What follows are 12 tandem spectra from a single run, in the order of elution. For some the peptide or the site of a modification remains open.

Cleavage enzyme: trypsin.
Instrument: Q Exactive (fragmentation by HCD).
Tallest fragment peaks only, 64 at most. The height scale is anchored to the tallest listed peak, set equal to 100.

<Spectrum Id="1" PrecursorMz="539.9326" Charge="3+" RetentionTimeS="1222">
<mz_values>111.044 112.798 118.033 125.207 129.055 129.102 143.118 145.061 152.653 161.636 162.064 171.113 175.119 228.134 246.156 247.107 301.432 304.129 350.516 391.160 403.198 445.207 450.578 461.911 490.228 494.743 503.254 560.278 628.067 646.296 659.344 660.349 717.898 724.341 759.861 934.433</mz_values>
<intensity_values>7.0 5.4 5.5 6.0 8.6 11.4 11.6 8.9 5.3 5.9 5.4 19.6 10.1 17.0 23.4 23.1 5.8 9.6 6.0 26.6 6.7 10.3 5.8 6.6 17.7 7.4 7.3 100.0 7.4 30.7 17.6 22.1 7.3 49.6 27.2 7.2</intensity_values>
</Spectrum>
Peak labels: 175.119 y1 | 494.743 y9++ | 646.296 y12++ | 724.341 y14++ | 759.861 y15++ | 171.113 b2 | 228.134 b3 | 143.118 a2
Peptide candidates: {"VAGVSSESEGAEPSRR": 0.90}
Modified residues: none
Elemental formula: C64H108N22O27

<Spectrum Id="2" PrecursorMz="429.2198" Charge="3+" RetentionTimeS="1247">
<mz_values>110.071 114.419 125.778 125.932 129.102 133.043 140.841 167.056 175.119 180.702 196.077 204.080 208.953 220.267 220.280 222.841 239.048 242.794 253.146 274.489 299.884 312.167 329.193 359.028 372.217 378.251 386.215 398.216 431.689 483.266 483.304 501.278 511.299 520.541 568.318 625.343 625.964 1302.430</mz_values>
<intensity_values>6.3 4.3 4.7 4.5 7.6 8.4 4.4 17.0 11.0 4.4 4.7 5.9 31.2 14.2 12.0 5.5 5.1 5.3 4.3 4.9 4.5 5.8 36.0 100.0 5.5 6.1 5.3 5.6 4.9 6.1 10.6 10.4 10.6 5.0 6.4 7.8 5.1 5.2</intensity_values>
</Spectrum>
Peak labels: 175.119 y1 | 329.193 y3 | 501.278 y5 | 398.216 b4 | 511.299 b5 | 568.318 b6 | 625.343 b7 | 312.167 y3-NH3 | 483.266 y5-H2O | 483.304 a5 | 133.043 Imm-C(cam)
Peptide candidates: {"RPGSIGGC(cam)ATPGR": 0.99}
Modified residues: carbamidomethylation on C8
Elemental formula: C51H88N20O17S

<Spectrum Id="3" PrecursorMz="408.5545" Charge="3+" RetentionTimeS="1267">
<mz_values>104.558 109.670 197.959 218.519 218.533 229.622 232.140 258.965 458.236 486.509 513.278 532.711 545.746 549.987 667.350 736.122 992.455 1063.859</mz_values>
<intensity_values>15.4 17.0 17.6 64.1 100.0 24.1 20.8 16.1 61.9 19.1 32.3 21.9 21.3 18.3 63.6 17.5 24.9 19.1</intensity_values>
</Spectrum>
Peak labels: 232.140 y2 | 458.236 y4 | 229.622 y4++ | 513.278 b4 | 667.350 b6
Peptide candidates: {"IRQDPGVPEGR": 0.90}
Modified residues: none
Elemental formula: C51H86N18O17

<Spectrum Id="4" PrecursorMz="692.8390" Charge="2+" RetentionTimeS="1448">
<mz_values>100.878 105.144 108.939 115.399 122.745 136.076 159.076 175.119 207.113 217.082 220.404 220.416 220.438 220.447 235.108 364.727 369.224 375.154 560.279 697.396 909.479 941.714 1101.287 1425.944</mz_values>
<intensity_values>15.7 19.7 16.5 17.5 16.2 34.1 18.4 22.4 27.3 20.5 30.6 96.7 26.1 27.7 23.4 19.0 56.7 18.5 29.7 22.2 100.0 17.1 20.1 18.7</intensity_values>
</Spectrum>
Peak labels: 175.119 y1 | 369.224 y3 | 697.396 y7 | 909.479 y9 | 159.076 b2 | 375.154 b4
Peptide candidates: {"SATDTPDTGAVPPR": 0.90}
Modified residues: none
Elemental formula: C57H93N17O23

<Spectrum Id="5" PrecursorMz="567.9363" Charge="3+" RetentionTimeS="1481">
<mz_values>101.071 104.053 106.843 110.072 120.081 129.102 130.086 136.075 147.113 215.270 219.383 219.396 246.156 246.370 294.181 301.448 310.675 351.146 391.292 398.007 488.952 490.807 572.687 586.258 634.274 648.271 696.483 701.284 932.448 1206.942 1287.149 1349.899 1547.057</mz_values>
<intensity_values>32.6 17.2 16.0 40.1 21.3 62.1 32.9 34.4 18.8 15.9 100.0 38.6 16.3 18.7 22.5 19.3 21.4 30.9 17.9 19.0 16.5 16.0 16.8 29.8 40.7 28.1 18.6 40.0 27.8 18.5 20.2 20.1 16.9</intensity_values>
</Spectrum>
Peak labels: 147.113 y1 | 294.181 y2 | 586.258 b5 | 701.284 b6 | 351.146 b6++ | 648.271 b11++ | 129.102 y1-H2O | 130.086 y1-NH3 | 101.071 Imm-Q | 110.072 Imm-H | 120.081 Imm-F
Peptide candidates: {"DARENDQSQNHIFK": 0.90}
Modified residues: none
Elemental formula: C70H108N24O26

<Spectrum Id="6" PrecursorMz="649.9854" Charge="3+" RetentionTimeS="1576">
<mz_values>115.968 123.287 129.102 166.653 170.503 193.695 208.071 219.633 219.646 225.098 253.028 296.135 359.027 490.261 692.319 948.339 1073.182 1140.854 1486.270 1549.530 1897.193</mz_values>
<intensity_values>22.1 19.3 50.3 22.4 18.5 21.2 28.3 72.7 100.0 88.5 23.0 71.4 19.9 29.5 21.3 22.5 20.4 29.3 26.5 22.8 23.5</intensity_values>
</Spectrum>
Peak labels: 490.261 y5 | 692.319 y7 | 225.098 b2 | 296.135 b3 | 129.102 y1-H2O
Peptide candidates: {"SHAPGDKVSITYSDGGQTK": 0.60, "none of these": 0.40}

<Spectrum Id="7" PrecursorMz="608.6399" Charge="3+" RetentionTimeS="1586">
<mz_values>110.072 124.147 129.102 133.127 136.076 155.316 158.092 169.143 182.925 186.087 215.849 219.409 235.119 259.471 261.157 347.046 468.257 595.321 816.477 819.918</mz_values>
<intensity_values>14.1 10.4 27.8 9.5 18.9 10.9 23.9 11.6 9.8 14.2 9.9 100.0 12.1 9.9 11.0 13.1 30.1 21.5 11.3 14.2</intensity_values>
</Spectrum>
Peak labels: 468.257 y4 | 595.321 y10++ | 819.918 y14++ | 186.087 b2 | 129.102 y1-H2O | 158.092 a2 | 110.072 Imm-H | 136.076 Imm-Y
Peptide candidates: {"NANTAYHDEVKLPHSK": 0.60, "none of these": 0.40}

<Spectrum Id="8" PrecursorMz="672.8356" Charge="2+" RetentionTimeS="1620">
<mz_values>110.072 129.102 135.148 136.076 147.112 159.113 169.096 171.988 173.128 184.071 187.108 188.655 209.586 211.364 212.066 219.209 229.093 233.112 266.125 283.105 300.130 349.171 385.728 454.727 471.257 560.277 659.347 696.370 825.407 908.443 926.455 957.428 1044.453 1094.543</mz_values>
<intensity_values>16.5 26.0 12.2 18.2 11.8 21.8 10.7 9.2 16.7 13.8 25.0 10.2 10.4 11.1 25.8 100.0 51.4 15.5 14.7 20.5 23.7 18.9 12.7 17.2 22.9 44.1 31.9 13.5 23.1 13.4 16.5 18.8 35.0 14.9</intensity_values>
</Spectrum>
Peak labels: 233.112 y2 | 471.257 b5 | 696.370 b8 | 825.407 b9 | 926.455 b10 | 908.443 b10-H2O | 454.727 b10-H2O++ | 1094.543 b12-H2O
Peptide candidates: {"AAEKAPGAETVSVD": 0.90}
Modified residues: none
Elemental formula: C56H93N15O23

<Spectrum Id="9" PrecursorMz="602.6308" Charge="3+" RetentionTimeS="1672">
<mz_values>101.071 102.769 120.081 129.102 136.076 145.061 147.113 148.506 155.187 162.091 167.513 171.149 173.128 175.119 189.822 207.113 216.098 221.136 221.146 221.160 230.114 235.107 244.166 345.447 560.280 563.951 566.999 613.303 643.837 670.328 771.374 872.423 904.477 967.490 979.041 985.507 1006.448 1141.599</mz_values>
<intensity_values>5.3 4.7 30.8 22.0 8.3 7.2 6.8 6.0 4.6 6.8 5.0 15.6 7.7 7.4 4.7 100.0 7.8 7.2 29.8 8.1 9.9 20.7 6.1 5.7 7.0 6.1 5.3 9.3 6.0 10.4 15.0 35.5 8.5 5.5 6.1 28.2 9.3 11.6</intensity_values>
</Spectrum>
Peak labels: 147.113 y1 | 613.303 y6 | 670.328 y7 | 771.374 y8 | 872.423 y9 | 985.507 y10 | 1141.599 y12 | 235.107 b2 | 129.102 y1-H2O | 967.490 y10-H2O | 207.113 a2 | 145.061 SG internal | 216.098 SQ internal | 101.071 Imm-Q | 120.081 Imm-F
Peptide candidates: {"SFSGSQAGVITTGSHGNAK": 0.90}
Modified residues: none
Elemental formula: C75H120N24O28

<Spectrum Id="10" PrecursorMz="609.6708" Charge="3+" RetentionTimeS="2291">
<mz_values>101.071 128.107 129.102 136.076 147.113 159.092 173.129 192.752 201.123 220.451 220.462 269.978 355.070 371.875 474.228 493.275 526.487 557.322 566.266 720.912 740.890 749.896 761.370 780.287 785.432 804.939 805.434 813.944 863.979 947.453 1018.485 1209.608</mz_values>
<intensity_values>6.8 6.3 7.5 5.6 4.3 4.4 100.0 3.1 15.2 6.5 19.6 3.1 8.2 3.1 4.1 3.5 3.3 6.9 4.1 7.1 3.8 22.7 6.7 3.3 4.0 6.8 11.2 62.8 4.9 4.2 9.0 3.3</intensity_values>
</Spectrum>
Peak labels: 147.113 y1 | 557.322 y9++ | 720.912 y12++ | 785.432 y13++ | 813.944 y14++ | 201.123 b2 | 129.102 y1-H2O | 804.939 y14-H2O++ | 805.434 y14-NH3++ | 173.129 a2
Peptide candidates: {"TVGEVLDRTPDRLVEK": 0.90}
Modified residues: none
Elemental formula: C78H135N23O27

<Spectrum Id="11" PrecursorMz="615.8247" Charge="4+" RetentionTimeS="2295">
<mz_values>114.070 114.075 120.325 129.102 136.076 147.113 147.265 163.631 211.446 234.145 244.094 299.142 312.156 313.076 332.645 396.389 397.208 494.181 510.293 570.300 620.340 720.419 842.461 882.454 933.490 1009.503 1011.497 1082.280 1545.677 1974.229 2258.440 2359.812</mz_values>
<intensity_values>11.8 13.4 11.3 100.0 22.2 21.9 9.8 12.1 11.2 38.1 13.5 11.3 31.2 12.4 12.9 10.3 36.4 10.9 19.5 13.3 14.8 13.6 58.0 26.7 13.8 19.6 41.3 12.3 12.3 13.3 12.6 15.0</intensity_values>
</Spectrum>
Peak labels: 147.113 y1 | 234.145 y2 | 397.208 y3 | 510.293 y4 | 882.454 y8 | 1011.497 y9 | 570.300 y10++ | 129.102 y1-H2O | 312.156 PVD internal | 136.076 Imm-Y
Peptide candidates: {"VNEQGNRIPVDVKEGDTVIYSK": 0.90}
Modified residues: none
Elemental formula: C106H174N30O37

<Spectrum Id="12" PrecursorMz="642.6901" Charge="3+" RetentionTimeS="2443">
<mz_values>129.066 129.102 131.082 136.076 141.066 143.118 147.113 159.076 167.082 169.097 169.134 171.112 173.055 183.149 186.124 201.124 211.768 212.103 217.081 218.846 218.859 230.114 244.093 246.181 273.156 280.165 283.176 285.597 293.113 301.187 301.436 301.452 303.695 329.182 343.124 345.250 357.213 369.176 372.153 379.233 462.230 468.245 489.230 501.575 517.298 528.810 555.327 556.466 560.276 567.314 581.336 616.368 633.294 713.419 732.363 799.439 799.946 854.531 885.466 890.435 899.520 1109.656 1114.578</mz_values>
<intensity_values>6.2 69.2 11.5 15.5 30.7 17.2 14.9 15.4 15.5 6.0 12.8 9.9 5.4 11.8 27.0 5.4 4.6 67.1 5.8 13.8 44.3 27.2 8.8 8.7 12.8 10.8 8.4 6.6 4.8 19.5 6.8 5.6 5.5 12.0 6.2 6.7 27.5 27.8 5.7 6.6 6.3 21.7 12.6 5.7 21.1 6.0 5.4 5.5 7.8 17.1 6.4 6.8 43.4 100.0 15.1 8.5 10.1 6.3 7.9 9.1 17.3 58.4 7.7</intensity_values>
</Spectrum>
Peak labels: 147.113 y1 | 246.181 y2 | 345.250 y3 | 517.298 y5 | 616.368 y6 | 713.419 y7 | 357.213 y7++ | 899.520 y9 | 1109.656 y11 | 555.327 y11++ | 799.439 y16++ | 159.076 b2 | 230.114 b3 | 329.182 b4 | 1114.578 b12 | 129.102 y1-H2O | 141.066 b2-H2O | 212.103 b3-H2O | 131.082 a2 | 301.187 a4 | 143.118 AV-CO internal | 171.112 AV internal | 173.055 GD internal | 186.124 GK internal | 201.124 VT internal | 217.081 TD internal | 273.156 SGK internal | 283.176 GKP internal | 369.176 PVGD internal | 468.245 PVGDV internal | 567.314 PVGDVV internal | 799.946 y16++ 13C
Peptide candidates: {"GTAVTDSGKPISVPVGDVVK": 0.99}
Modified residues: none
Elemental formula: C84H144N22O29